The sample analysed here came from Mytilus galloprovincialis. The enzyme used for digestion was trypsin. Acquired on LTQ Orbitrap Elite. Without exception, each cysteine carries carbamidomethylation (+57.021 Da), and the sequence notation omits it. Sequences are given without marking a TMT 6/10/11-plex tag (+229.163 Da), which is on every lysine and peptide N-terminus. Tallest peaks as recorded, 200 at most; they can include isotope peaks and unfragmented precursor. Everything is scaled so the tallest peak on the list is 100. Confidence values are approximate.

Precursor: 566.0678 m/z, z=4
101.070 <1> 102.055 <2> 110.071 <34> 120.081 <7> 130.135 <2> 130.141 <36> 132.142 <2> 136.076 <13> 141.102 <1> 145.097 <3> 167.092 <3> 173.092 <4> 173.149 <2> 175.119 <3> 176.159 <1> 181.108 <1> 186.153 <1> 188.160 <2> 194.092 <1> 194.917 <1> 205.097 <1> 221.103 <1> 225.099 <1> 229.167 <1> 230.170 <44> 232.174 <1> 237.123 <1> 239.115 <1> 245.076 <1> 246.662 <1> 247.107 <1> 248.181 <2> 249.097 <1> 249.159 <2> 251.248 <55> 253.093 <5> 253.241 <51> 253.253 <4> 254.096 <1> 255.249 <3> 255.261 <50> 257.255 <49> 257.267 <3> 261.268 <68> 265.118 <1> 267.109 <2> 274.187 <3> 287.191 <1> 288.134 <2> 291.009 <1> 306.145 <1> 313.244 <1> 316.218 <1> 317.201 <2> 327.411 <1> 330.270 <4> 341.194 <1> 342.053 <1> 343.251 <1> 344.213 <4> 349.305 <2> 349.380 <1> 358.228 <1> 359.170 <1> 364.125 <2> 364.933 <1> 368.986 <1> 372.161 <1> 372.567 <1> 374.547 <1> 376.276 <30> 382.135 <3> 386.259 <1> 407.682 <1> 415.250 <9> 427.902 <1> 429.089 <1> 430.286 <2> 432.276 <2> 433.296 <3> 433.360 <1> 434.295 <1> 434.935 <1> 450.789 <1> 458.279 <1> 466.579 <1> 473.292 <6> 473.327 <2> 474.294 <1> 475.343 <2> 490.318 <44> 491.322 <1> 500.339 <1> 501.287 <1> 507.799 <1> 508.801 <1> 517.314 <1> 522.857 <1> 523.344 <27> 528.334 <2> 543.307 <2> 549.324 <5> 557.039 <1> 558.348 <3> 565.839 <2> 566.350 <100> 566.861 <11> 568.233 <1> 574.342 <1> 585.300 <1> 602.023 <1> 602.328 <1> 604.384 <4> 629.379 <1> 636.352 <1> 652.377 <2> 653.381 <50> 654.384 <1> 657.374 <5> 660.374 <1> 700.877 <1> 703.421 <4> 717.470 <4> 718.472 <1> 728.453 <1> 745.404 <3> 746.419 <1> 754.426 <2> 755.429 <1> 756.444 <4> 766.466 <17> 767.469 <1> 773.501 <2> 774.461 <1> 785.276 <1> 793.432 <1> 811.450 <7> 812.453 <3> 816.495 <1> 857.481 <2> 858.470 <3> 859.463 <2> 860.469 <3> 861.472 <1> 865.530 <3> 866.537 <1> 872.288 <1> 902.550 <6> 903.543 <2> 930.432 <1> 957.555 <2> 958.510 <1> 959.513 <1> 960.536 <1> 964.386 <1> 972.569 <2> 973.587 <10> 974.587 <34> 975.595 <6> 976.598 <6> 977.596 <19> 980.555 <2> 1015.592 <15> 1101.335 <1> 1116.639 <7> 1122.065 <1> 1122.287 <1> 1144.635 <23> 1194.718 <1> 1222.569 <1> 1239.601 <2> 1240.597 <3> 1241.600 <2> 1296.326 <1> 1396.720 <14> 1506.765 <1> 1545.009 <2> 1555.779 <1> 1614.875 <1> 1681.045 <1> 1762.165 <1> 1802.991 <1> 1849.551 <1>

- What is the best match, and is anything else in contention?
  NAQKDEHDVLYNK
Posterior probability: 99%

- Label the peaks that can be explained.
  imm. Q 101.070; imm. E 102.055; imm. H 110.071; reporter 130.135; reporter 130.141; imm. Y 136.076; tag ion 230.170; a1 316.218; b1 344.213; internal DEH-H2O 364.125; y1 376.276; internal DEH 382.135; b2 415.250; b7+++ 427.902; b4++ 450.789; y2-NH3 473.292; y2-NH3 M+1 474.294; y2 490.318; y2 M+1 491.322; b3 543.307; y3-NH3 636.352; y3 653.381; y3 M+1 654.384; p+++ 754.426; y4 766.466; y4 M+1 767.469; y5 865.530; y5 M+1 866.537; y6 980.555; b5 1015.592; a6 1116.639; b6 1144.635; b8 1396.720

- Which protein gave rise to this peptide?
  Uncharacterized protein (MGAL_10B041703, A0A8B6CAV2), residues 103 to 115; it is shared, with other genes numbering 1.

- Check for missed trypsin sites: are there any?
  1, after K4.

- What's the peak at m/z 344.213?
  The signal at m/z 344.213 is annotated b1: the first residue (N), charge 1+.